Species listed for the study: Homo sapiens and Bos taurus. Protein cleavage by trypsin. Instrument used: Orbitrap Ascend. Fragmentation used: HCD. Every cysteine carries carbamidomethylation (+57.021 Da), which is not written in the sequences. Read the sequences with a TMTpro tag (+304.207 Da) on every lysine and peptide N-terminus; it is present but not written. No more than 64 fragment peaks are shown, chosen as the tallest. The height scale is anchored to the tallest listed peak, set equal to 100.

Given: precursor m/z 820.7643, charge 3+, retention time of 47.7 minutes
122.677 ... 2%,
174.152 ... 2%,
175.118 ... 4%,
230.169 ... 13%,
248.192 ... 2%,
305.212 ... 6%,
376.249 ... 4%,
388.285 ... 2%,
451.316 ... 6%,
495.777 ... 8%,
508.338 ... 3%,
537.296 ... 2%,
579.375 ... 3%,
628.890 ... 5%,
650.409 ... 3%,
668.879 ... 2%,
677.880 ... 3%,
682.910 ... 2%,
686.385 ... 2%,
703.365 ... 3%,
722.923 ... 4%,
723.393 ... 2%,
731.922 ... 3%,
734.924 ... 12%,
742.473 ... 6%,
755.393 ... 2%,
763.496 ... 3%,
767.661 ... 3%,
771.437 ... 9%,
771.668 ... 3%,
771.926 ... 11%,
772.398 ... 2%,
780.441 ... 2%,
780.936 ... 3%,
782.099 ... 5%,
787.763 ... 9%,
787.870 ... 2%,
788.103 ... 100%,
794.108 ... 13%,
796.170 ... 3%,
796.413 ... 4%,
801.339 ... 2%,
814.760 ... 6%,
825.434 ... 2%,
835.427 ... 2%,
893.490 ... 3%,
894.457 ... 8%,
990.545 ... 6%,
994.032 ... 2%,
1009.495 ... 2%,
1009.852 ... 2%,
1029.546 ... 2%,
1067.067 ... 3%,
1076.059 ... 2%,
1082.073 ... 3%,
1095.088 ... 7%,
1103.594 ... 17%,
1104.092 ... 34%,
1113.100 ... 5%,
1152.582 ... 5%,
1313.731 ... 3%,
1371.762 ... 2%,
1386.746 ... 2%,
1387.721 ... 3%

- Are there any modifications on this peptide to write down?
  Yes: phosphorylation on S7.

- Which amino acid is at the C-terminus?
  It is lysine (K).

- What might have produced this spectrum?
  #1 AGTGYAS(+79.97)PDRTHVLAAGK (0.98)

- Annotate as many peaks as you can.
  451.316 is y1, 508.338 is y2, 579.375 is y3, 650.409 is y4, 763.496 is y5, 628.890 is y9^2+, 734.924 is y11^2+, 376.249 is b1, 825.434 is b6, 677.880 is y10-NH3^2+, 994.032 is y17-H3PO4^2+, 894.457 is b7-H3PO4, 788.103 is precursor-H3PO4^3+, 814.760 is precursor-H2O^3+, 305.212 is whole tag

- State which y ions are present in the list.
  y1, y2, y3, y4, y5, y9 and y11.

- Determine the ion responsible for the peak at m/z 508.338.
  That's y2 at m/z 508.338, in other words the last 2 residues (GK), charge 1+.

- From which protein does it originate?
  WD repeat-containing protein 62 (WDR62, O43379, Homo sapiens), residues 1138 to 1155.